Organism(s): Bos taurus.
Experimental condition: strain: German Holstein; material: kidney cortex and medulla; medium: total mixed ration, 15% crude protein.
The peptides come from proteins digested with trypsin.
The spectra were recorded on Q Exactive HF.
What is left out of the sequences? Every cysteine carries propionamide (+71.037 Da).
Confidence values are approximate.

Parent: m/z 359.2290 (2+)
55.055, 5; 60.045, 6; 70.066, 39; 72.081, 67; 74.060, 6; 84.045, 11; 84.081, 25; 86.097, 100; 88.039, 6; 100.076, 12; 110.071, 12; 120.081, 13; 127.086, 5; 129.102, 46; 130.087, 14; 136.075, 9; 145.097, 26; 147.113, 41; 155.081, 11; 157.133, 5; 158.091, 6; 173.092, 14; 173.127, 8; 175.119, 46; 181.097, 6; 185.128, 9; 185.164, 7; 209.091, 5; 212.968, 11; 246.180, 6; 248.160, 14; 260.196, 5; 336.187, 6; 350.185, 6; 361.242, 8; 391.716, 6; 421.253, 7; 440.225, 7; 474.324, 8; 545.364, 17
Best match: ATALLTK
Assignment confidence: 0.99
Also possible: -
Matched intensity: 50%
Backbone bonds with an ion: 5 of 6
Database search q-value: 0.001
Measured neutral mass: 716.443 Da
Residues whose order the peaks leave open: A1-T2
Peaks accounted for: imm T = 74.06, imm K-NH3 = 84.08, imm L/I = 86.10, y1-H2O = 129.10, y1-NH3 = 130.09, a2 = 145.10, y1 = 147.11, b2-H2O = 155.08, b2 = 173.09, y2 = 248.16, y3 = 361.24, y4 = 474.32, y5 = 545.36